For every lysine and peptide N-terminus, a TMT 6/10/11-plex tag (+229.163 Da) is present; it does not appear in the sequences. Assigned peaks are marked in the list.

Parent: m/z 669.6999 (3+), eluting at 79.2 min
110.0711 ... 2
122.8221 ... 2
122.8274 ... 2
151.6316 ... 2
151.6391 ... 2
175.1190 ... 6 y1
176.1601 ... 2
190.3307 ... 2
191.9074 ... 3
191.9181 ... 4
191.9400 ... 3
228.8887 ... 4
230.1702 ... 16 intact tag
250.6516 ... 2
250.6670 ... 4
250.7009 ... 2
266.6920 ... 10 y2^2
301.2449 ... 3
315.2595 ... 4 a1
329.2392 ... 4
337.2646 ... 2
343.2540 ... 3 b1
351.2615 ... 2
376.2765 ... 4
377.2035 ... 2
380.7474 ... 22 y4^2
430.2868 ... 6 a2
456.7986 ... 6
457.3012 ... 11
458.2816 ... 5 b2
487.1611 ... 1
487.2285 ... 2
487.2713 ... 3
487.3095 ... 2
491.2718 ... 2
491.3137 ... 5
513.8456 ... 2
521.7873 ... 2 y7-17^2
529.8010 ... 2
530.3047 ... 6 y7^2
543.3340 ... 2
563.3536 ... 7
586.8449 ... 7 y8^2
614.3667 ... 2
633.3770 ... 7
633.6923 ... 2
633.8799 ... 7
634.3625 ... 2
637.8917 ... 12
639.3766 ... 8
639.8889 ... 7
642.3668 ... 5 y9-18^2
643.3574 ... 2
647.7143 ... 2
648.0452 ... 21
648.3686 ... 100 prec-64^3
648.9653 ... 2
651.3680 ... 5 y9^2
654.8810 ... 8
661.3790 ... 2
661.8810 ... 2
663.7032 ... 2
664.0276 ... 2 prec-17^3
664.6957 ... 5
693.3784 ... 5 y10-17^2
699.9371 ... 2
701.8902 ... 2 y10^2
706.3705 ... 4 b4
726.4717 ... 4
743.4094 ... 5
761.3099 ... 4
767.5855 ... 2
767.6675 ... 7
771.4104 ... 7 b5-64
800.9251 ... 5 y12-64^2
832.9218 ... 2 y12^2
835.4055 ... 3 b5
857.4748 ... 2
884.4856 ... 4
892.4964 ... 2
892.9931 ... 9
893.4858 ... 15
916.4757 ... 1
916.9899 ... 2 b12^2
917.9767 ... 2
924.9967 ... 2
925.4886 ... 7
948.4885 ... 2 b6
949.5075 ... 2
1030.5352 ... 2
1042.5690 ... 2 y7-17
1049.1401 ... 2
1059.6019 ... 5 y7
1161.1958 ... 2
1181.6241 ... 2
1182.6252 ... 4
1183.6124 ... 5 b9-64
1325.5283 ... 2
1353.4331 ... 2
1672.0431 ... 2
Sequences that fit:
#1 IDM[Oxidation]TELPSDVEKR - confident, 99%
Calculated monoisotopic mass: 2006.0760 Da
Neutral mass: 2006.078 Da
Order not fixed by the main ion series: P7-D9, V10-E11

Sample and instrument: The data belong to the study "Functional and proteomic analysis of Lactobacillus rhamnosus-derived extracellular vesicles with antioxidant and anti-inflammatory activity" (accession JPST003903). The sample was prepared from Lacticaseibacillus rhamnosus. Sample details: strain: BS-Pro-8 (KCTC 15876BP); material: bacterial vesicles (extracellular vesicles and cell-derived vesicles, pooled); method: TMT 6-plex, nano-LC C18, Orbitrap Exploris 480; tmt channels: extracellular vesicles and cell-derived vesicles. Peptides were generated by digestion with trypsin. Fragmented by HCD.